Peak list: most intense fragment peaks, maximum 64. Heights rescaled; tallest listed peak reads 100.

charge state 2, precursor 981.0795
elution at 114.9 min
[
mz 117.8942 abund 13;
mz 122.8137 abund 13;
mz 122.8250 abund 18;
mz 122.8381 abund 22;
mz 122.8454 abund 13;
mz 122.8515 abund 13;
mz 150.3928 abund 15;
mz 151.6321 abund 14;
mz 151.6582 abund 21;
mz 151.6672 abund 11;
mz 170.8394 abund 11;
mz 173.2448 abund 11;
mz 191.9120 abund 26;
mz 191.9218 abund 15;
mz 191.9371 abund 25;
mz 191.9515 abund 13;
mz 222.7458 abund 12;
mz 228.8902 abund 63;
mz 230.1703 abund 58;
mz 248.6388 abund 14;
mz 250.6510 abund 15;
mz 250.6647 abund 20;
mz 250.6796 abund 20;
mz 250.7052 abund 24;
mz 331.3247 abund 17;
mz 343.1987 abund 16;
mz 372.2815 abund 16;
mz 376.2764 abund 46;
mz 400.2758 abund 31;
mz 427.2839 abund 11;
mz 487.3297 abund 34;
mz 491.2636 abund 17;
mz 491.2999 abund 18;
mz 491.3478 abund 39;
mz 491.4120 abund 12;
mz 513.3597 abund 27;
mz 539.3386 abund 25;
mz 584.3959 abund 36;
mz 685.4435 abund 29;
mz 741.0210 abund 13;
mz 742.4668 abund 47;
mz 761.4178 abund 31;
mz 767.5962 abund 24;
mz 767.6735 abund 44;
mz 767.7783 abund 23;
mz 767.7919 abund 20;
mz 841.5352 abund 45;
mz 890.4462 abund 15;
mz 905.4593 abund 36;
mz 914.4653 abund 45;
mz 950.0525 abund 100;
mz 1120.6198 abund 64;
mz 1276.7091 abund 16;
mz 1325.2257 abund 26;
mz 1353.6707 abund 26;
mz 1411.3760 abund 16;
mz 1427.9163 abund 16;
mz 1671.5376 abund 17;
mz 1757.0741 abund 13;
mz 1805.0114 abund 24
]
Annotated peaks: {"376.2764": "y1 +K[+229.1629]", "539.3386": "y2 +Y", "1120.6198": "y8", "1276.7091": "y10 +GV", "400.2758": "b2 +[+229.1629]-GL", "513.3597": "b3 +I", "584.3959": "b4 +A", "685.4435": "b5 +T", "742.4668": "b6 +G", "841.5352": "b7 +V", "372.2815": "a2", "343.1987": "int(IATG)", "230.1703": "whole tag"}
Suggested sequence: [+229.1629]-GLIATGVPAANVEYK[+229.1629] (prob. 0.99)
Mods: a TMT 6/10/11-plex tag on the N-terminus and a TMT 6/10/11-plex tag on K15; Molecular formula: C84[13C]8H151N19[15N]2O25; Precursor mass error: +2.3 ppm; Intensity explained: 30%; Cleavages seen: 8 of 14; Measured neutral mass: 1960.144 Da; Residues the ladder does not order: G1-L2, P8-E13

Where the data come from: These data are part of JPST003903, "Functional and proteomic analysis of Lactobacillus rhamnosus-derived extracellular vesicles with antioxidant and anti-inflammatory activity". The sample material stems from Lacticaseibacillus rhamnosus. The study compares the proteomes of naturally secreted extracellular vesicles (EVs) and artificially generated cell-derived vesicles (CDVs) from a water kefir isolate of Lactobacillus rhamnosus. The vesicle types were also compared in antioxidant and anti-inflammatory cell assays. Six samples were TMT 6-plex labelled and pooled into one LC-MS/MS run. Recorded for this sample: strain: BS-Pro-8 (KCTC 15876BP); material: bacterial vesicles (extracellular vesicles and cell-derived vesicles, pooled); method: TMT 6-plex, nano-LC C18, Orbitrap Exploris 480; tmt channels: extracellular vesicles and cell-derived vesicles. Proteolysis was carried out with trypsin. Fragmentation type: HCD.